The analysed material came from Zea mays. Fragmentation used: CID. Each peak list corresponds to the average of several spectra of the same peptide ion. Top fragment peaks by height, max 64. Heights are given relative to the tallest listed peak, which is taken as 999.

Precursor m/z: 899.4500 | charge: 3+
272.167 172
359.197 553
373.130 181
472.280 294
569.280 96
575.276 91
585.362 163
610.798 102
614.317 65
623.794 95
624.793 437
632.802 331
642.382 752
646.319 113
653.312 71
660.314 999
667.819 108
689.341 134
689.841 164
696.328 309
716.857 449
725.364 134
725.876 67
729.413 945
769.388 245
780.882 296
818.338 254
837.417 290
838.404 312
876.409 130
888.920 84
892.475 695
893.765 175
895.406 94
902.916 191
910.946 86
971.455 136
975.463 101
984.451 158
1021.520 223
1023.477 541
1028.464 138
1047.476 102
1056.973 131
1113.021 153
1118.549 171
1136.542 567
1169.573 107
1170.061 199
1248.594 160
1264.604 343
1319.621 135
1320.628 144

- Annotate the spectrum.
  y_2: 272.167
y_3: 359.197
int(QDE): 373.130
y_4: 472.280
y_5: 585.362
b_5: 614.317
y_11-H2O^2: 623.794
b_10^2: 624.793
y_11^2: 632.802
y_6: 642.382
int(PQALQD): 653.312
b_11^2: 660.314
y_12^2: 689.341
y_12^2 M+1: 689.841
b_12^2: 716.857
y_7: 729.413
b_13^2: 780.882
y_15^2: 837.417
b_14^2: 838.404
b_7: 876.409
y_8: 892.475
precursor-NH3^3: 893.765
b_15^2: 902.916
y_16^2: 910.946
b_16^2: 984.451
y_9: 1021.520
b_8: 1023.477
b_18-H2O^2: 1047.476
b_19^2: 1113.021
y_10: 1136.542
b_10: 1248.594
y_11: 1264.604
b_11: 1319.621
b_11 M+1: 1320.628

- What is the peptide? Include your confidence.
  VTIYHFDFPQALQDEYSGLISPR
Posterior probability: 0.99

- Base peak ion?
  The ion observed at m/z 660.314 is b_11^2. It represents the first 11 residues (VTIYHFDFPQA), charge 2+.